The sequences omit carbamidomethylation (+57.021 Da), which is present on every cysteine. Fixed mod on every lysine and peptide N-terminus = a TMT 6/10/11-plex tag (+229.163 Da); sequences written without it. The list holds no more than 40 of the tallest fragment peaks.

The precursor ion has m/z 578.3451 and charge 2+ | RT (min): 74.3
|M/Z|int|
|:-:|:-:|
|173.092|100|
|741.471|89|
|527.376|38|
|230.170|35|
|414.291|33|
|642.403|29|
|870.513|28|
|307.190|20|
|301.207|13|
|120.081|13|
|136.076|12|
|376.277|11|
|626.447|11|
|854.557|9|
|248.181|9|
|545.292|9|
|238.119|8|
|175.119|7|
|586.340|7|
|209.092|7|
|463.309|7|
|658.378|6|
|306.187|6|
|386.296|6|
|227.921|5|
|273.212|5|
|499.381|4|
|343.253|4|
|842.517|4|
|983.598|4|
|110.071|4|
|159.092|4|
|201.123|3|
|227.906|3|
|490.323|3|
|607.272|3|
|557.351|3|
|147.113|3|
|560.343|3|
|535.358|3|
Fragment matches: 173.092 is y2, 230.170 is whole tag, 273.212 is a1, 301.207 is b1, 386.296 is a2, 414.291 is b2, 499.381 is a3, 527.376 is b3, 626.447 is b4, 741.471 is b5, 854.557 is b6, 983.598 is b7
Top candidate: AILVDLEPG - near certain, 99%
Mods: only the fixed ones
Elemental formula: C50[13C]4H91N10[15N]O16
Calculated mass: 1154.6750 Da
Backbone bonds with an ion: 7 of 8
Observed mass: 1154.676 Da
Peptide ends: one end was not made by the enzyme

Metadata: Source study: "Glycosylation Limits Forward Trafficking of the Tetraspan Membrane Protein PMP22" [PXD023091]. Organism: Homo sapiens. Recorded for this sample: strain: HEK293; material: cell lysate; treatment: anti-myc co-immunoprecipitation (PMP22 bait); extract: anti-myc immunoprecipitate; method: TMT 6-plex, MudPIT LC-MS/MS. Protease: trypsin. Which fragmentation method? HCD.